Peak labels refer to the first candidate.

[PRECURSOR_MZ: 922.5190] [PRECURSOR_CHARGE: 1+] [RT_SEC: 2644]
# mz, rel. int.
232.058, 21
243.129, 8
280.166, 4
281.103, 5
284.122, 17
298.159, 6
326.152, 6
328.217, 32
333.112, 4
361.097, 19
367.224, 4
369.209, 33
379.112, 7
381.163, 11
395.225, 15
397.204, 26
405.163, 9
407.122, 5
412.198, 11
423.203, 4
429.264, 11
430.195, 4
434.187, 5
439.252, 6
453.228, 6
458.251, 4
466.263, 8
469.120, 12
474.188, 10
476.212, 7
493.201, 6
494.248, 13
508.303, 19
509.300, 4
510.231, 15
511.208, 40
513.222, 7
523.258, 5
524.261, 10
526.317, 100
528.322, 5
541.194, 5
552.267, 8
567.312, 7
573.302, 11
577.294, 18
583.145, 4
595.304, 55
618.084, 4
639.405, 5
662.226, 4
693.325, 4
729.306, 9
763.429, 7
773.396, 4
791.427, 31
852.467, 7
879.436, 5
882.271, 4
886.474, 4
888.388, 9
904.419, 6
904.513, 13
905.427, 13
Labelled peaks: y3 = 328.217; y4 = 429.264; y5 = 526.317; y6 = 639.405; b3 = 284.122; b4 = 397.204; b5 = 494.248; b6 = 595.304; b8 = 791.427; y5-18 = 508.303; b6-18 = 577.294; b8-18 = 773.396; a4 = 369.209; a5 = 466.263; a6 = 567.312; a8 = 763.429; parent-18 = 904.513; int. PTPV = 395.225; int. PDIPT = 524.261; y5-18 13C = 509.300
Sequence: APDIPTPVL
Certainty: confident, 99%
PTMs: none
Molecular formula: C43H71N9O13
Monoisotopic mass: 921.5171 Da
Precursor error: -5.9 ppm
Share of listed intensity explained: 55%
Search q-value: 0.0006
Species: Homo sapiens
Neutral mass: 921.512 Da

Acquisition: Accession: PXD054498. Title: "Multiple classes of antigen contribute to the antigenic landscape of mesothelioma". Origin (species): Homo sapiens. Conditions of this sample: material: pleural effusion cells; clinical group: epithelioid malignant pleural mesothelioma; extract: HLA class I peptides (W6/32 immunoprecipitation). Protease: none. The instrument in this experiment was Bruker Daltonics timsTOF series.